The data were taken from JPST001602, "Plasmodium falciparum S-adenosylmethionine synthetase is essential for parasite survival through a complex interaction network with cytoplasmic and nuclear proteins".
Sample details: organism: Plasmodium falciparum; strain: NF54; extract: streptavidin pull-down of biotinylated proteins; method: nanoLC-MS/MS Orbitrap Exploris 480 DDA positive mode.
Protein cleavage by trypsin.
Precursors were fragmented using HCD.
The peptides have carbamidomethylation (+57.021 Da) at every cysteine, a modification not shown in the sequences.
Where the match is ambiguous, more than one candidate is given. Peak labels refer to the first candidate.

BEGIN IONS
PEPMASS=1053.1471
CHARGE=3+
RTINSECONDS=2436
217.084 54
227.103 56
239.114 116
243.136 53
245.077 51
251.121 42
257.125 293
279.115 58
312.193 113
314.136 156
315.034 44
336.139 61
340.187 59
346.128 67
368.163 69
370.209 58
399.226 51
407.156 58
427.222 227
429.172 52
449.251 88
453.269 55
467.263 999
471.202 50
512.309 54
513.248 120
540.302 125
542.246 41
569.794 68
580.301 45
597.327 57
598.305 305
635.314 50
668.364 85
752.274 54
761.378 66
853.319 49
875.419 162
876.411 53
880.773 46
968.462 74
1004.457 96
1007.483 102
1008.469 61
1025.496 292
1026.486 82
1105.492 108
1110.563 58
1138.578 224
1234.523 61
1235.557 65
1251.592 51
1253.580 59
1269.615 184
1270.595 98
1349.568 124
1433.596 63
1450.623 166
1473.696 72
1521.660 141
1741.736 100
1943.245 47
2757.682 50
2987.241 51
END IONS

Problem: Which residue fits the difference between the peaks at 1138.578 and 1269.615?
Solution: A residue mass of 131.040, that of methionine (M), matches the observed gap of 131.037.

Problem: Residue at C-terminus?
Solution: Histidine [H].

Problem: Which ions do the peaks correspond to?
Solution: y2 +TH (257.125), y3 +L (370.209), y4 +P (467.263), y5 +M (598.305), y6 +Y (761.378), y7 +N (875.419), y8 +E (1004.457), y9 +T (1105.492), y11 +DE (1349.568), y12 +T (1450.623), y13 +A (1521.660), y15 +GY (1741.736), b3 +SPE (314.136), b4 +L (427.222), b5 +I (540.302), b6 +G (597.327), b7 +A (668.364), b10 +GDQ (968.462), b11 +G (1025.496), b12 +I (1138.578), b13 +M (1269.615), b15 +FG (1473.696), y2-18 (239.114), y4-18 (449.251), y5-18 (580.301), y12-17 (1433.596), b11-18 (1007.483), b11-17 (1008.469), b13-18 (1251.592), a4 (399.226), a5 (512.309), TD internal (217.084), PE internal (227.103), EL internal (243.136), DE internal (245.077), MF-28 internal (251.121), MF internal (279.115), PLT internal (312.193), MFG internal (336.139), PEL internal (340.187), TDE internal (346.128), FGY internal (368.163), ENY internal (407.156), PELI internal (453.269)

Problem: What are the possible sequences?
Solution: SPELIGAGDQGIMFGYATDETENYMPLTH
Probability correct: 99%
Could also be: none close